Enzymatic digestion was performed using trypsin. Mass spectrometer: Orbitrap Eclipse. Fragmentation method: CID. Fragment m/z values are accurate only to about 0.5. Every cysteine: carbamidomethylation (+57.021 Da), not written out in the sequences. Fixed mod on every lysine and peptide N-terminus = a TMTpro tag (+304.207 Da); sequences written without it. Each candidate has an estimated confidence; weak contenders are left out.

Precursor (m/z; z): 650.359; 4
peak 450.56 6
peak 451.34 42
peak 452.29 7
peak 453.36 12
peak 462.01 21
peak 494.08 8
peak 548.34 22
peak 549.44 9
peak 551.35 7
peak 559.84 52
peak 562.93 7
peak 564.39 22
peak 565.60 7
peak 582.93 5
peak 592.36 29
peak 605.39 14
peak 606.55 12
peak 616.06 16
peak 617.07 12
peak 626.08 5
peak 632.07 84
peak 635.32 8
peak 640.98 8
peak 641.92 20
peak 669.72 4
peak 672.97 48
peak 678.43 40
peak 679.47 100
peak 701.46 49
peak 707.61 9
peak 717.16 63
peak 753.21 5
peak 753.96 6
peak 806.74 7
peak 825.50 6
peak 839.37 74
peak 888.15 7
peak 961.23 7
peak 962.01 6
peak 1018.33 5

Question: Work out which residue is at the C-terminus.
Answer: K = lysine.

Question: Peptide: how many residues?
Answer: Residues: 17.

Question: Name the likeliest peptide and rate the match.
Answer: VYGTVYHMIHGNPFNLK
Probability: 99%

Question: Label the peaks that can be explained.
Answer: 451.34 -> y1 | 564.39 -> y2 | 678.43 -> y3 | 825.50 -> y4 | 462.01 -> y5^2 | 616.06 -> y8^2 | 888.15 -> y12^2 | 562.93 -> b7^2 | 839.37 -> b12^2 | 559.84 -> b12^3 | 961.23 -> b14^2 | 592.36 -> y12^3 or b13^3 | 452.29 -> y1 M+1

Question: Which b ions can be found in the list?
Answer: b7, b12 and b14.

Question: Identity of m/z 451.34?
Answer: m/z 451.34 is labelled y1, which refers to the last residue (K), charge 1+.

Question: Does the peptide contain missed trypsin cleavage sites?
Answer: None were missed.